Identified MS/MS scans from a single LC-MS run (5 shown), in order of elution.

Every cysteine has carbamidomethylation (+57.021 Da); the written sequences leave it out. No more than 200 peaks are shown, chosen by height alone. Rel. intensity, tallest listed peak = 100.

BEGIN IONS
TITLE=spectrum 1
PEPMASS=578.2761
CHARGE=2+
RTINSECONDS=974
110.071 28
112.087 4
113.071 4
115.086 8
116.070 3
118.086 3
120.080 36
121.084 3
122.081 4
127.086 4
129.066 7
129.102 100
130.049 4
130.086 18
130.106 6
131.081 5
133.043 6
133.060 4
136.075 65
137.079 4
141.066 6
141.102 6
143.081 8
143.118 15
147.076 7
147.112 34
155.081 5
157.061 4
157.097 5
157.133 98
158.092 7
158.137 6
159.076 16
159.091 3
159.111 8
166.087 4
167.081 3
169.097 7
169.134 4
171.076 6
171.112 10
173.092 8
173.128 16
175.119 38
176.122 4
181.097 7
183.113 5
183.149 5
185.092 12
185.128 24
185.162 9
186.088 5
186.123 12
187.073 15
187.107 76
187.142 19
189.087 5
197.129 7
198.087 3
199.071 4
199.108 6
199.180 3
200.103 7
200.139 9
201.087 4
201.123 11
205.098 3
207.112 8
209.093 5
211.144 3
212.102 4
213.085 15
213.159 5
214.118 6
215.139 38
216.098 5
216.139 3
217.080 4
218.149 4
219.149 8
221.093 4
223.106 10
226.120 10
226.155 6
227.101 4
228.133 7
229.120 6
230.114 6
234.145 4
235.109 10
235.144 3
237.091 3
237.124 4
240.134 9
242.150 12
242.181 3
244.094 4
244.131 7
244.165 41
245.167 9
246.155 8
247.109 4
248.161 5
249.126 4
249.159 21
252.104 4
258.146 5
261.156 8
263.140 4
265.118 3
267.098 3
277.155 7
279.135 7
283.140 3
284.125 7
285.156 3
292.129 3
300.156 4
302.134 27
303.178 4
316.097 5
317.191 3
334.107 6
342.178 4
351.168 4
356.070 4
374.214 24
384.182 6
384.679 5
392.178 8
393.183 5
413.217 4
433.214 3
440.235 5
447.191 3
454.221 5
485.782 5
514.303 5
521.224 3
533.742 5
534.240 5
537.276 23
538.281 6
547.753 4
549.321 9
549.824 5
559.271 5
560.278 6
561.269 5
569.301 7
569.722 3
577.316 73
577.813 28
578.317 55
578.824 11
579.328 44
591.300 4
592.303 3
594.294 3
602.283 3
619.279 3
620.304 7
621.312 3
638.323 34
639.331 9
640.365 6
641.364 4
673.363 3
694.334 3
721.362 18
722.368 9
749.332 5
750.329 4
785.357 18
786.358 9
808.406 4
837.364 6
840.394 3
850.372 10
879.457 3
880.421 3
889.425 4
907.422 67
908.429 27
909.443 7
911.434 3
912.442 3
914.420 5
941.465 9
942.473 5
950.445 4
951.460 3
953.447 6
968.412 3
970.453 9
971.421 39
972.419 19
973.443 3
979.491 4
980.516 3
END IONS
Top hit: AIGEM[Oxidation]TYGAAR
How sure: almost certain, 99%
Matched intensity: 29%
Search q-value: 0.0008
Peaks accounted for: [(175.119, "y1"), (246.155, "y2"), (317.191, "y3"), (374.214, "y4"), (537.276, "y5"), (638.323, "y6"), (785.357, "y7"), (971.421, "y9"), (185.128, "b2"), (242.150, "b3"), (619.279, "b6"), (158.092, "y1-17"), (721.362, "y7-64"), (384.182, "y7-18^2+"), (907.422, "y9-64"), (157.133, "a2"), (200.103, "internal-GAA"), (292.129, "internal-YGA"), (300.156, "internal-IGE"), (316.097, "internal-GEM[Oxidation]-18"), (334.107, "internal-GEM[Oxidation]"), (447.191, "internal-IGEM[Oxidation]"), (112.087, "R-17 immonium"), (136.075, "Y immonium"), (137.079, "Y immonium isotope"), (158.137, "a2 isotope"), (176.122, "y1 isotope"), (384.679, "y7-18^2+ isotope"), (538.281, "y5 isotope"), (639.331, "y6 isotope"), (722.368, "y7-64 isotope"), (786.358, "y7 isotope"), (908.429, "y9-64 isotope"), (972.419, "y9 isotope")]

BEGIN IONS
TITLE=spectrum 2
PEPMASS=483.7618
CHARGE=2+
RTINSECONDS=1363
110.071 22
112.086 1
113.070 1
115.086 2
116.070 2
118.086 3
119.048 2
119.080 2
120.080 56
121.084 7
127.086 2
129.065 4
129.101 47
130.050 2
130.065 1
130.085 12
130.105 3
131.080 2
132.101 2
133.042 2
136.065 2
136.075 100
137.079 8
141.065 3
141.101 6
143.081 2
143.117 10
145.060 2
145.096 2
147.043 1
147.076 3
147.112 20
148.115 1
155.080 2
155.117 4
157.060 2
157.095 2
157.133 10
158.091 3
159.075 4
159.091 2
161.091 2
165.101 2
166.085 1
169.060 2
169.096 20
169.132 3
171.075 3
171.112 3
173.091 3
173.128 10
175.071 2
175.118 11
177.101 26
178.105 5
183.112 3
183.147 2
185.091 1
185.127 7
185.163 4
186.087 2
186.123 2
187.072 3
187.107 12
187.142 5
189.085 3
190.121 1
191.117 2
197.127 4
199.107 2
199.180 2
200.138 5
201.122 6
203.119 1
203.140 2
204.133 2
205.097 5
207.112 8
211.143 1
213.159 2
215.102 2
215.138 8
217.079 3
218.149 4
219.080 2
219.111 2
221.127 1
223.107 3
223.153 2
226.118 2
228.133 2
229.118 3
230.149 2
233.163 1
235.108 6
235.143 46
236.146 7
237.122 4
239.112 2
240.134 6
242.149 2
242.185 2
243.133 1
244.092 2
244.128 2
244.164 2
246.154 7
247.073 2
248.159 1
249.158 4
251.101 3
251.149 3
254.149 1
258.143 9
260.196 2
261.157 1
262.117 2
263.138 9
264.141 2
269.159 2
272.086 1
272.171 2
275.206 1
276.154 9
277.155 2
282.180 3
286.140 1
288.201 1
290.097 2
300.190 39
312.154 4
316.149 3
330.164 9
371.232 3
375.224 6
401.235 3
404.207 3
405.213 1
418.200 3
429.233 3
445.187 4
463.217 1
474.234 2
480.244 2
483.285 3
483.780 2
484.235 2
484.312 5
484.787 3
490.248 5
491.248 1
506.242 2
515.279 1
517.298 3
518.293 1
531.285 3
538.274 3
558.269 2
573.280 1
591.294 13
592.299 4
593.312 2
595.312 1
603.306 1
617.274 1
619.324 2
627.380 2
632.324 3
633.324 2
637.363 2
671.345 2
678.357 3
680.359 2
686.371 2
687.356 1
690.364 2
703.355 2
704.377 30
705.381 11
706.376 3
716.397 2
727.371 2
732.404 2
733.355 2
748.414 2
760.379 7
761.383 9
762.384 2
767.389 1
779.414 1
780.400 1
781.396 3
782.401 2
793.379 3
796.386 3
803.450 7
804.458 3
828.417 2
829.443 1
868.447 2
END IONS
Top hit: YVITDVEK
How sure: almost certain, 99%
Matched intensity: 37%
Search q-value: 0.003
Peaks accounted for: [(147.112, "y1"), (276.154, "y2"), (375.224, "y3"), (490.248, "y4"), (591.294, "y5"), (704.377, "y6"), (803.450, "y7"), (263.138, "b2"), (129.101, "y1-18"), (130.085, "y1-17"), (258.143, "y2-18"), (573.280, "y5-18"), (686.371, "y6-18"), (687.356, "y6-17"), (235.143, "a2"), (312.154, "internal-ITD-18"), (316.149, "internal-TDV"), (330.164, "internal-ITD"), (429.233, "internal-VITD"), (136.075, "Y immonium"), (137.079, "Y immonium isotope"), (148.115, "y1 isotope"), (236.146, "a2 isotope"), (264.141, "b2 isotope"), (277.155, "y2 isotope"), (491.248, "y4 isotope"), (592.299, "y5 isotope"), (705.381, "y6 isotope"), (804.458, "y7 isotope")]

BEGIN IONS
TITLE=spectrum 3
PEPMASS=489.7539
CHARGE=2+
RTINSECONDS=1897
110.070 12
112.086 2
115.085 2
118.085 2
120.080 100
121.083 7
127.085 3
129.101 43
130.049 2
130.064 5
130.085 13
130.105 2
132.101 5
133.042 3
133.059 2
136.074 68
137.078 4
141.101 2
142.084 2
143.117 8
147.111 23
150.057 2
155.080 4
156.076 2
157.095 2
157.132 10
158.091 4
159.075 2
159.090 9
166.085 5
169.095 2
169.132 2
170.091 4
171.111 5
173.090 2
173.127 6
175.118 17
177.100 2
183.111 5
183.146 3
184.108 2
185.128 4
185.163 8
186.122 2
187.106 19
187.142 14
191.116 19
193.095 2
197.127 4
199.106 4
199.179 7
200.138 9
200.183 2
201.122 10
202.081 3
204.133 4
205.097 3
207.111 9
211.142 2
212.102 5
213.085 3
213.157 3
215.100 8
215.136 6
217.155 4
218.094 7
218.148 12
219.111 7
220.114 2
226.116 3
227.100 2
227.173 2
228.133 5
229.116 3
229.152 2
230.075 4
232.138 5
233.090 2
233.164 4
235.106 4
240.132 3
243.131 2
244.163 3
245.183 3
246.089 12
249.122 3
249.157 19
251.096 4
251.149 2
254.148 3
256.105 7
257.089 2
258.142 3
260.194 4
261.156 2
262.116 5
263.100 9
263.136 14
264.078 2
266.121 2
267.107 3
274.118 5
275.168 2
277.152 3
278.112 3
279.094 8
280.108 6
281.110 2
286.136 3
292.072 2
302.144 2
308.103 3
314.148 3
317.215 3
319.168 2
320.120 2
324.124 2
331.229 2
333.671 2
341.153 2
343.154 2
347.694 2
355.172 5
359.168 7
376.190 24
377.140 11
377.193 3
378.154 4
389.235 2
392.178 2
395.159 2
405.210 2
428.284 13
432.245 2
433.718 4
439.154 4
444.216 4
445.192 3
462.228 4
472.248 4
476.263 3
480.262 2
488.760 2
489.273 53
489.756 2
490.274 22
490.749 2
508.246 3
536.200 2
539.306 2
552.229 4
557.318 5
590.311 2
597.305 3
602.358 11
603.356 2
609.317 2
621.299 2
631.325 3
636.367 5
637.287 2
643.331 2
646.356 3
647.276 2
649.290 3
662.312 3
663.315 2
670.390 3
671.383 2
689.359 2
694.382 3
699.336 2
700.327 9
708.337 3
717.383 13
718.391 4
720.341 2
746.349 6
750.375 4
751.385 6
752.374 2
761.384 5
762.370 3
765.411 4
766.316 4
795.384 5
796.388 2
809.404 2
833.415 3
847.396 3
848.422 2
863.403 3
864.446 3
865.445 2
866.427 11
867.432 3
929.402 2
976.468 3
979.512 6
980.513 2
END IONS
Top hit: GGFDIIGSGR
How sure: almost certain, 99%
Matched intensity: 21%
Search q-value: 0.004
Peaks accounted for: [(175.118, "y1"), (232.138, "y2"), (319.168, "y3"), (376.190, "y4"), (602.358, "y6"), (717.383, "y7"), (864.446, "y8"), (262.116, "b3"), (377.140, "b4"), (158.091, "y1-17"), (302.144, "y3-17"), (359.168, "y4-17"), (472.248, "y5-17"), (202.081, "internal-GSG"), (240.132, "internal-IGS-18"), (258.142, "internal-IGS"), (320.120, "internal-GFD"), (112.086, "R-17 immonium"), (120.080, "F immonium"), (121.083, "F immonium isotope"), (377.193, "y4 isotope"), (718.391, "y7 isotope"), (865.445, "y8 isotope")]

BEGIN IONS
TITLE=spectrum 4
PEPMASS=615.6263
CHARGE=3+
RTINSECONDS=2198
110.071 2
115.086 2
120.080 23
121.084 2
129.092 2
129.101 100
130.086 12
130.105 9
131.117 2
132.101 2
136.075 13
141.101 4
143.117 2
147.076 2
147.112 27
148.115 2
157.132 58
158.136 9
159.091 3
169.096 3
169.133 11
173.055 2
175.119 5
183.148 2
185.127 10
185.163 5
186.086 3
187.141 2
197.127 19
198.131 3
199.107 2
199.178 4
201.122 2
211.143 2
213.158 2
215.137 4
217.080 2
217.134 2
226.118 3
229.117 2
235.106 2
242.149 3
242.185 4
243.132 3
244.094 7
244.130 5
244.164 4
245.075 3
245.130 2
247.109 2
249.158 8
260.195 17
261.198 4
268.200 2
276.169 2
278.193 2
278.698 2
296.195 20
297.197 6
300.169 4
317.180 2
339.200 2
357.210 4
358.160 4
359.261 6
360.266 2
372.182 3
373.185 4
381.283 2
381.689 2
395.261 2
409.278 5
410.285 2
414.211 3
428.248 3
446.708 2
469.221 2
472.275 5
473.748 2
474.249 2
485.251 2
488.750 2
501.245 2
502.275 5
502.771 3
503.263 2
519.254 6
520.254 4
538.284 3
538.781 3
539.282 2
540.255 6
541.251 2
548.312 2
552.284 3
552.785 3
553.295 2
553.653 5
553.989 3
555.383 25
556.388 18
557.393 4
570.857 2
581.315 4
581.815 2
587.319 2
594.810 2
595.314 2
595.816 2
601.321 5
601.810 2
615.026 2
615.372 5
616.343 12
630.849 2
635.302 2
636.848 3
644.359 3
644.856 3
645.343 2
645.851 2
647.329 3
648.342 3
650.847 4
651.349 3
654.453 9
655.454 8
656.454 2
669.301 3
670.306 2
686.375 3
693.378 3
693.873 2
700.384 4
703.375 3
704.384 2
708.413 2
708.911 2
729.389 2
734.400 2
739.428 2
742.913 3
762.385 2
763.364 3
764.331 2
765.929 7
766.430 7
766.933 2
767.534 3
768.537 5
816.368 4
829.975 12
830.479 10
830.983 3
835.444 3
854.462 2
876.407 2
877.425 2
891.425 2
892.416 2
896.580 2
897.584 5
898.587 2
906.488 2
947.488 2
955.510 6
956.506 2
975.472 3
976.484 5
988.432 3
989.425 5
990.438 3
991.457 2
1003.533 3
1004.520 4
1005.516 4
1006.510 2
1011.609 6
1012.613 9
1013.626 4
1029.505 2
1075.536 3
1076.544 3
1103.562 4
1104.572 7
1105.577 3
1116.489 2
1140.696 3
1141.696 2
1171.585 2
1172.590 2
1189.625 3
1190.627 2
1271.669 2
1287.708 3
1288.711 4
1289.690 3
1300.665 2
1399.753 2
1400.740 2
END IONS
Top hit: KVEPFQQGDFEAMYR
How sure: highly likely, 90%
Matched intensity: 8%
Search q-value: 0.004
Peaks accounted for: [(175.119, "y1"), (469.221, "y3"), (540.255, "y4"), (669.301, "y5"), (816.368, "y6"), (357.210, "b3"), (729.389, "b6"), (1029.505, "b9"), (211.143, "b2-17"), (339.200, "b3-18"), (120.080, "F immonium"), (136.075, "Y immonium"), (121.084, "F immonium isotope"), (670.306, "y5 isotope")]

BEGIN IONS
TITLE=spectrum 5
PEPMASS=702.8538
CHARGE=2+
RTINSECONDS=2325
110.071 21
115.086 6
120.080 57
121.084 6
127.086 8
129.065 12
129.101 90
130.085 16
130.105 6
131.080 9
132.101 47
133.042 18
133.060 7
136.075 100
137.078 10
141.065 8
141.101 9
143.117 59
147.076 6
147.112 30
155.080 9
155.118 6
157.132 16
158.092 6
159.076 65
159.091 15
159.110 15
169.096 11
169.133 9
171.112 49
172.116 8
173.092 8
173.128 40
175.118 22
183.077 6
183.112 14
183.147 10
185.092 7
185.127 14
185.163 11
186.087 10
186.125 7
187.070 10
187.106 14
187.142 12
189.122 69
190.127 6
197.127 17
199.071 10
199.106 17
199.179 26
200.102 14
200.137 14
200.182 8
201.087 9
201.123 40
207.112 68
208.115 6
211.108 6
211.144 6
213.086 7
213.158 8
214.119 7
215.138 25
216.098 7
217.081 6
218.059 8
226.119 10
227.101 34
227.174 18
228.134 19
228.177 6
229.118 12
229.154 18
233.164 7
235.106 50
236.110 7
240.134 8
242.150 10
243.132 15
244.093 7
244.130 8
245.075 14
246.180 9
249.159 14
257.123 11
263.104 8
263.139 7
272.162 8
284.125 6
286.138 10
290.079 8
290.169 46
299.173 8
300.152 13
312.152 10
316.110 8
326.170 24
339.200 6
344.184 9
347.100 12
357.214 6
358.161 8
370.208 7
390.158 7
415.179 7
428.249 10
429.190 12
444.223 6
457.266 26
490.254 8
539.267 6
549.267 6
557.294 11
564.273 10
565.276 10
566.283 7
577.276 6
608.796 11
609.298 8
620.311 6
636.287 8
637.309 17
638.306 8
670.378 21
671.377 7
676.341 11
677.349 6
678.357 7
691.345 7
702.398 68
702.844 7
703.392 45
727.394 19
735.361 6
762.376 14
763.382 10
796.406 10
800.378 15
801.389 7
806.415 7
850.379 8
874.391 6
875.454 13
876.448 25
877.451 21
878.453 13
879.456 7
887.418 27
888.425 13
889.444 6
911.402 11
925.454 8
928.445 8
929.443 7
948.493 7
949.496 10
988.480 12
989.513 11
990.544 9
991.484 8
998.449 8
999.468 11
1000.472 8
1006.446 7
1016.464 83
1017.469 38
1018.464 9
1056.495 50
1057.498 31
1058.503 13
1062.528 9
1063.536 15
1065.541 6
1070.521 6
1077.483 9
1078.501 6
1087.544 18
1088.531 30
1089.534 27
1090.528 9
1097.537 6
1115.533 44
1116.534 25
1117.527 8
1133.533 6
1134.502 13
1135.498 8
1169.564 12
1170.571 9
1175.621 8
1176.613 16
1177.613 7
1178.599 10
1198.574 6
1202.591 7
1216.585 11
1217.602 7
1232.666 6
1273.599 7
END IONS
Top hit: KLADELGCEVTGL
How sure: almost certain, 99%
Matched intensity: 21%
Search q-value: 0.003
Peaks accounted for: [(132.101, "y1"), (189.122, "y2"), (290.169, "y3"), (428.249, "b4"), (557.294, "b5"), (670.378, "b6"), (727.394, "b7"), (887.418, "b8"), (1016.464, "b9"), (1115.533, "b10"), (1216.585, "b11"), (608.796, "b11^2+"), (1273.599, "b12"), (637.309, "b12^2+"), (171.112, "y2-18"), (272.162, "y3-18"), (998.449, "b9-18"), (1097.537, "b10-18"), (549.267, "b10-18^2+"), (1198.574, "b11-18"), (1087.544, "a10"), (133.042, "C(cam) immonium"), (172.116, "y2-18 isotope"), (190.127, "y2 isotope"), (609.298, "b11^2+ isotope"), (671.377, "b6 isotope"), (888.425, "b8 isotope"), (1017.469, "b9 isotope"), (1018.464, "b9 2nd isotope"), (1116.534, "b10 isotope")]

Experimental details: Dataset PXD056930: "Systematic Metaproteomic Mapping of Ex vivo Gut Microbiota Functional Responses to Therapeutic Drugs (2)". Conditions of this sample: organism: human gut metagenome; material: feces (ex vivo cultured gut microbiota). Protease: trypsin. The instrument was Orbitrap Exploris 480, and the fragmentation method was HCD.